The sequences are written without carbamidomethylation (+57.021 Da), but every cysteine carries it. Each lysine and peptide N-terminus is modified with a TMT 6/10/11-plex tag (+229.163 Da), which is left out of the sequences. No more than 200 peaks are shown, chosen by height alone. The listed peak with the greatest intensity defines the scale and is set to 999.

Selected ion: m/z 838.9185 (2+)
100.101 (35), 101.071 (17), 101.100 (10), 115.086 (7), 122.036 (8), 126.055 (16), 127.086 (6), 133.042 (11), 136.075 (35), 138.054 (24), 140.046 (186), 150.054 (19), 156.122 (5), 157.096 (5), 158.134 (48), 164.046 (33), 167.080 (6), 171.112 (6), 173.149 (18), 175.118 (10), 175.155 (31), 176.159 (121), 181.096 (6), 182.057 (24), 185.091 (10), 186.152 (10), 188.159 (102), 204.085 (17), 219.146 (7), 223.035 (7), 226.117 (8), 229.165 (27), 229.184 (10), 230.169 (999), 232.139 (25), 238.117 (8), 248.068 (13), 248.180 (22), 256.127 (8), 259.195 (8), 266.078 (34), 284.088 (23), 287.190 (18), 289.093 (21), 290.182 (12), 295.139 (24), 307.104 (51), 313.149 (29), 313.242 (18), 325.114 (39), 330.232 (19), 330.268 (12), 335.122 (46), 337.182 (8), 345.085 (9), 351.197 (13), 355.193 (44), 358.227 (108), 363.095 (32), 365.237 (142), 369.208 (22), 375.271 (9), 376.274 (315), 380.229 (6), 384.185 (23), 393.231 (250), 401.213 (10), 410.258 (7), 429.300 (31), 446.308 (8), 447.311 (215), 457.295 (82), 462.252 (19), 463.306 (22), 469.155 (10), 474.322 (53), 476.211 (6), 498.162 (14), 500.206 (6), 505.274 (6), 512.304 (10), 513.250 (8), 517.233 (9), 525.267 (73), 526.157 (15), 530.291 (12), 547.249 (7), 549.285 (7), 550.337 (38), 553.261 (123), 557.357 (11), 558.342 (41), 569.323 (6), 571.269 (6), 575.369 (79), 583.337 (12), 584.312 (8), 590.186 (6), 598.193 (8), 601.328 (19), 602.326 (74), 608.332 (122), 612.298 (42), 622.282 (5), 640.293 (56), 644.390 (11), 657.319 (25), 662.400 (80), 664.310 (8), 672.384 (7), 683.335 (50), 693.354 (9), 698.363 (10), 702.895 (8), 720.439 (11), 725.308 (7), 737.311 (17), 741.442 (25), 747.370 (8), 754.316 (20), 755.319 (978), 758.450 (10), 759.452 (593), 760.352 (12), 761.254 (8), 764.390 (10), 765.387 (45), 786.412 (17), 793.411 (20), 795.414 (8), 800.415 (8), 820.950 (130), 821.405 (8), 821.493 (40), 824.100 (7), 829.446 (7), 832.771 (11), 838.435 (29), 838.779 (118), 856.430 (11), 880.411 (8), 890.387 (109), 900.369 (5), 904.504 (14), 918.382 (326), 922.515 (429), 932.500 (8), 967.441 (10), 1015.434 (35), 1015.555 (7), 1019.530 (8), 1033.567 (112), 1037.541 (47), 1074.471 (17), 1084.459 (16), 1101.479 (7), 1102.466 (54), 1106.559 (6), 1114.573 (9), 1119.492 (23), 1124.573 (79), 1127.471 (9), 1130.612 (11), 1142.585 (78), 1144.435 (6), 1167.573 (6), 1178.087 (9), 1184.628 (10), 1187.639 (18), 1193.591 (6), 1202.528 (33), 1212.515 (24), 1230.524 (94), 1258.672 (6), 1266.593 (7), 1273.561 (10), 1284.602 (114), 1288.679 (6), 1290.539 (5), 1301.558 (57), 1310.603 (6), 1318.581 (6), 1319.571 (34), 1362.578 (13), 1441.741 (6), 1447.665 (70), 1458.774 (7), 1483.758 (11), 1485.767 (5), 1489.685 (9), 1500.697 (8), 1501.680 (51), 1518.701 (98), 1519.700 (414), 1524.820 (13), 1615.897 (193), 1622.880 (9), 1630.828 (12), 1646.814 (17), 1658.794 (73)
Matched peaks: 101.071 Q immonium, 133.042 C(cam) immonium, 136.075 Y immonium, 157.096 int(PS-CO), 167.080 int(PS-H2O), 185.091 int(PS), 230.169 cleaved tag, 248.068 int(CS), 295.139 int(PSQ-H2O), 313.149 int(PSQ), 345.085 int(CSD-H2O), 363.095 int(CSD), 365.237 a1, 376.274 y1, 380.229 y5^2+, 384.185 int(PSQA), 393.231 b1, 429.300 y2-H2O, 447.311 y2, 476.211 int(YPSQ), 525.267 a2, 526.157 int(CSDY), 553.261 b2, 557.357 y3-H2O, 558.342 y3-NH3, 575.369 y3, 612.298 a3, 622.282 b3-H2O, 640.293 b3, 644.390 y4-H2O, 662.400 y4, 737.311 b4-H2O, 741.442 y5-H2O, 755.319 b4, 759.452 y5, 890.387 a5, 900.369 b5-H2O, 904.504 y6-H2O, 918.382 b5, 922.515 y6, 1015.434 b6, 1019.530 y7-H2O, 1037.541 y7, 1074.471 a7, 1084.459 b7-H2O, 1102.466 b7, 1106.559 y8-H2O, 1124.573 y8, 1202.528 a8, 1212.515 b8-H2O, 1230.524 b8, 1266.593 y9-H2O, 1273.561 a9, 1284.602 y9, 1301.558 b9
Match: YCSDYPSQAK (prob. 99%)
Elemental formula: C68[13C]8H115N15[15N]2O23S
Calculated monoisotopic mass: 1675.8282 Da
Explained intensity: 59%
Cleavages seen: 9 of 9
Protein: ShKT domain-containing protein (NEMVEDRAFT_v1g241092, A7RW24)
Position in protein: 51-60
Residues the ladder does not order: none

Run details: Organism(s): Nematostella vectensis. Experimental condition: material: decellularized mesoglea (extracellular matrix). The proteins underwent trypsin digestion. MS/MS acquired on Q Exactive.